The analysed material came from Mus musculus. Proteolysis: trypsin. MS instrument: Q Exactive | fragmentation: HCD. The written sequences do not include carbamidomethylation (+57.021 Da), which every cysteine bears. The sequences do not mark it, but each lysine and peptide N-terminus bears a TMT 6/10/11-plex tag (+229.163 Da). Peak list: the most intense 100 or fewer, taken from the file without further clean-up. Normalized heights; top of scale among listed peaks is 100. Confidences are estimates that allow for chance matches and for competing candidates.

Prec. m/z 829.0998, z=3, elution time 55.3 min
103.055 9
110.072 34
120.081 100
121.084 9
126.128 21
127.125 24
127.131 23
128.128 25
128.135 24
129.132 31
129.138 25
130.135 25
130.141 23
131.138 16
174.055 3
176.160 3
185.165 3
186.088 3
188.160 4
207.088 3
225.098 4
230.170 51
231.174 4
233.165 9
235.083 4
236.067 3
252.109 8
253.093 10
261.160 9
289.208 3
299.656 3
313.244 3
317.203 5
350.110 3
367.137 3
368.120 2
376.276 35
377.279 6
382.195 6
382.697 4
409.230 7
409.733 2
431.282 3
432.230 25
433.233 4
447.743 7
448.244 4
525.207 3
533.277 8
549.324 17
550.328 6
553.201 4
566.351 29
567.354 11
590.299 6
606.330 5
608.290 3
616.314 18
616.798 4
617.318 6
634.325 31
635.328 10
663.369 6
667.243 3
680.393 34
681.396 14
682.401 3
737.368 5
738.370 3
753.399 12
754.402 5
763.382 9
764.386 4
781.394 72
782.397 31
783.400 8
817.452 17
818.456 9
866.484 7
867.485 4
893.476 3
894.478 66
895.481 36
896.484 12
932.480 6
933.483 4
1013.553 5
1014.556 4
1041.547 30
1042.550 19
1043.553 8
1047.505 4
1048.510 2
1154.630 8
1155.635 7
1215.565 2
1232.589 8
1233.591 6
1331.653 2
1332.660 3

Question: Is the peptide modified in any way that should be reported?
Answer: Yes, this peptide carries oxidation to kynurenine on W16.

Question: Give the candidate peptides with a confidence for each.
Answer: SDTTFLFLVGQDDHNW(kyn)K 90%

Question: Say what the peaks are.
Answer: y1 (376.276), y2 (566.351), y3 (680.393), y4 (817.452), y4++ (409.230), y5 (932.480), y6 (1047.505), y8 (1232.589), y8++ (616.798), y9 (1331.653), b1 (317.203), b2 (432.230), b3 (533.277), b4 (634.325), b5 (781.394), b6 (894.478), b7 (1041.547), b8 (1154.630), y2-NH3 (549.324), y3-NH3 (663.369), y8-NH3 (1215.565), y8-NH3++ (608.290), b4-H2O (616.314), b5-H2O (763.382), a1 (289.208), a4 (606.330), a5 (753.399), a6 (866.484), a7 (1013.553), internal GQ (186.088), internal DH-CO (225.098), internal FL-CO (233.165), internal HN (252.109), internal DH (253.093), internal FL (261.160), internal DHN (367.137), internal DDH (368.120), Imm-H (110.072), Imm-F (120.081), whole tag (230.170), reporter ion (126.128), reporter ion (127.125), reporter ion (127.131), reporter ion (128.128), reporter ion (128.135), reporter ion (129.132), reporter ion (129.138), reporter ion (130.135), reporter ion (130.141), reporter ion (131.138), Imm-F isotope (121.084), whole tag isotope (231.174), y1 isotope (377.279), y4++ isotope (409.733), b2 isotope (433.233), y2-NH3 isotope (550.328), y2 isotope (567.354), b4-H2O isotope (617.318), b4 isotope (635.328), y3 isotope (681.396), y3 2nd isotope (682.401), a5 isotope (754.402), b5-H2O isotope (764.386), b5 isotope (782.397), b5 2nd isotope (783.400), y4 isotope (818.456), a6 isotope (867.485), b6 isotope (895.481), b6 2nd isotope (896.484), y5 isotope (933.483), a7 isotope (1014.556), b7 isotope (1042.550), b7 2nd isotope (1043.553), y6 isotope (1048.510), b8 isotope (1155.635), y8 isotope (1233.591), y9 isotope (1332.660)

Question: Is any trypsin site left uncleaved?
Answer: None were missed.

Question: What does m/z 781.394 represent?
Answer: m/z 781.394 is assigned as b5, that is, the first 5 residues (SDTTF), charge 1+.

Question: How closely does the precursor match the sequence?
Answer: The computed m/z is 829.0970; the error is therefore +3.4 ppm.